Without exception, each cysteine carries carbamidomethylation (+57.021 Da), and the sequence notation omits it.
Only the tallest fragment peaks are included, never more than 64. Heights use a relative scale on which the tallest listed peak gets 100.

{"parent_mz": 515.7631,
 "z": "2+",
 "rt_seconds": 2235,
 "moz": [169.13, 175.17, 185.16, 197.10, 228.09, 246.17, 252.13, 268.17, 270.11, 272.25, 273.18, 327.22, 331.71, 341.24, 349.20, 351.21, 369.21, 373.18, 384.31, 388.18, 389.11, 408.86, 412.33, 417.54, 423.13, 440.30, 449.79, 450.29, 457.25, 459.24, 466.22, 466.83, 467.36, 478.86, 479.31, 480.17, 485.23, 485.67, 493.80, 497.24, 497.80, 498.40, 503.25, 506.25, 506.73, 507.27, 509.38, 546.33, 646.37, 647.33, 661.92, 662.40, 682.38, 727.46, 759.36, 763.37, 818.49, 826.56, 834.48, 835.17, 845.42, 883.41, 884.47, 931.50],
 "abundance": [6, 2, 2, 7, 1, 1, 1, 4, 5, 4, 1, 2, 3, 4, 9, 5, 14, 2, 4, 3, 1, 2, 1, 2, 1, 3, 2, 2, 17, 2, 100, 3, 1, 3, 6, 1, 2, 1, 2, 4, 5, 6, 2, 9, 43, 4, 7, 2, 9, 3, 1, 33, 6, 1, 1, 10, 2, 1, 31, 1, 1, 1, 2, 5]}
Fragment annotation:
- 349.20: y3
- 662.40: y6
- 331.71: y6(2+)
- 763.37: y7
- 834.48: y8
- 931.50: y9
- 197.10: b2
- 268.17: b3
- 369.21: b4
- 466.22: b5
- 682.38: b7
- 884.47: b9
- 457.25: y9-18(2+)
- 351.21: b4-18
- 169.13: a2
- 341.24: a4
- 506.73: precursor-18(2+)
Leading candidate: VPATPTDAMK (almost certain)
PTMs: none
Theoretical neutral mass: 1029.5165 Da
Error: -4.7 ppm
Explained intensity: 71%
Backbone bonds with an ion: 7 of 9
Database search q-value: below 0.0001
Protein: Rab GDP dissociation inhibitor (AB1Y20_017789, A0AB34JPE9)
Protein positions: 128-137
Species: Prymnesium parvum
Neutral mass: 1029.512 Da

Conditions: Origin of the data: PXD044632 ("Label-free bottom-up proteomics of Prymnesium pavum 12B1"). The sample comes from Prymnesium parvum. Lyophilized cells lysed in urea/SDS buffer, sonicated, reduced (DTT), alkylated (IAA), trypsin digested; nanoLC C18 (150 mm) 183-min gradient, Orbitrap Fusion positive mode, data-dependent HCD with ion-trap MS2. Experimental condition: strain: 12B1; material: lyophilized cell pellet; extract: tryptic peptides (urea/SDS lysate). The proteins were cleaved with trypsin. Spectra from Orbitrap Fusion, fragmentation method CID. Fragment masses are of low resolution, good to about 0.5 m/z.